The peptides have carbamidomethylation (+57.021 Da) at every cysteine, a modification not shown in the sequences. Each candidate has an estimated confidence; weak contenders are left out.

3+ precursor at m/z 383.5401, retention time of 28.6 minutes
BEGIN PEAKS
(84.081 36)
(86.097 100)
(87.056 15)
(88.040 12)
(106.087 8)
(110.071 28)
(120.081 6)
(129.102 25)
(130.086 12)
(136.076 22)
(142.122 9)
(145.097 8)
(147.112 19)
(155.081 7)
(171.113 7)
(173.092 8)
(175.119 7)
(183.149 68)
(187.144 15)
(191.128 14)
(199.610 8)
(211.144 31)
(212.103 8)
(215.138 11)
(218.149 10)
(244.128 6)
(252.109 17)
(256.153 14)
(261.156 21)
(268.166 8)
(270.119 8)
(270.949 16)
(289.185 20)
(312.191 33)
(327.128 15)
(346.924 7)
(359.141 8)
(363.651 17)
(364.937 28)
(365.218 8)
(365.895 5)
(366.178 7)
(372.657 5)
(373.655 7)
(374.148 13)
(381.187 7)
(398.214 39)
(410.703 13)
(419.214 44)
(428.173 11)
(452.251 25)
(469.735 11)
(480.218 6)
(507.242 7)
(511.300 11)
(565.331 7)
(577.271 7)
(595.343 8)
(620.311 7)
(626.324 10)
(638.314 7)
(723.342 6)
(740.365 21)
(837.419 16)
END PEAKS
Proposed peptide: PLTPNDIHNK (prob. 99%)
Modifications: none; Chemical formula: C50H81N15O16; Calculated monoisotopic mass: 1147.5986 Da; Explained intensity: 69%; Backbone bonds with an ion: 8 of 9; Source protein: Cell-division initiation protein (BATR1942_05505, A0ABN3Z7L6); Organism: Bacillus atrophaeus; Measured neutral mass: 1147.598 Da; Residues the ladder does not order: P1-L2
Explained peaks:
84.081,imm K-NH3
86.097,imm L/I
87.056,imm N
88.040,imm D
110.071,imm H
129.102,y1-H2O
130.086,y1-NH3
147.112,y1
183.149,a2
187.144,internal-LT-CO
199.610,y3(2+)
211.144,b2
212.103,internal-PN
215.138,internal-LT
244.128,y2-NH3
252.109,internal-HN
256.153,y4(2+)
261.156,y2
312.191,b3
327.128,internal-PND
366.178,internal-DIH
381.187,y3-NH3
398.214,y3
410.703,y7-NH3(2+)
419.214,y7(2+)
469.735,y8(2+)
480.218,internal-NDIH
511.300,y4
577.271,internal-PNDIH
626.324,y5
638.314,b6
723.342,y6-NH3
740.365,y6
837.419,y7

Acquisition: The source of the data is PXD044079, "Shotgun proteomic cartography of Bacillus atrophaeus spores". The sample is from Bacillus atrophaeus ATCC 9372. Conditions of this sample: strain: ATCC 9372; material: spores; extract: SDS-PAGE single band, trypsin digest. Digestion of the proteins employed trypsin. Acquisition was done on Q Exactive HF.